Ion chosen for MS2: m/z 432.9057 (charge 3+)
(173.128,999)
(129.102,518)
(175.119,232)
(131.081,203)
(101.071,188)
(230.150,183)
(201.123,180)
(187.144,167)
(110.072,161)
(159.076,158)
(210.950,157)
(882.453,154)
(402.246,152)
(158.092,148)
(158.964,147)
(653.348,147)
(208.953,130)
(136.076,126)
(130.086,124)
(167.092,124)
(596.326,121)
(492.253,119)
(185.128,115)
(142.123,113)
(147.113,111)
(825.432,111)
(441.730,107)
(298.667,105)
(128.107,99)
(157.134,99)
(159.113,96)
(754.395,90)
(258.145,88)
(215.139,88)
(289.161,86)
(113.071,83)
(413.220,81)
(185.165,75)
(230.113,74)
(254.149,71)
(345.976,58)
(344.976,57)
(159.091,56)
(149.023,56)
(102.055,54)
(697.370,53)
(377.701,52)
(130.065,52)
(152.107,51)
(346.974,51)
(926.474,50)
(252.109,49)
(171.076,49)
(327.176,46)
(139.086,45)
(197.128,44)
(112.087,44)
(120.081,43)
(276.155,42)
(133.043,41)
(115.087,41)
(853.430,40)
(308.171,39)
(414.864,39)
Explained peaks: y1 (175.119), y2 (289.161), y3 (402.246), y4 (596.326), y4²⁺ (298.667), y5 (653.348), y5²⁺ (327.176), y6 (754.395), y6²⁺ (377.701), y7 (825.432), y7²⁺ (413.220), y8 (882.453), y8²⁺ (441.730), y9²⁺ (492.253), b2 (201.123), y1-NH3 (158.092), a2 (173.128), internal TG-CO (131.081), internal TG (159.076), internal LT-CO (187.144), internal LT-H2O (197.128), internal LT (215.139), internal TGA (230.113), internal GH(+57.02) (252.109), internal H(+57.02)L (308.171), H immonium (110.072), R-NH3 immonium (112.087)
Potential peptides: {"TVLTGATGH(+57.02)LNR": "90%"}
Elemental formula: C54H93N19O18 | Intensity explained: 53% | Cleavages seen: 10 of 11 | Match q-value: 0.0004 | Taxon: Rattus norvegicus | Stretches of unproven order: T1-V2

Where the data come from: Derived from Rattus norvegicus. Experimental condition: method: nanoLC-MS/MS, data-dependent acquisition, label-free. Digested with trypsin.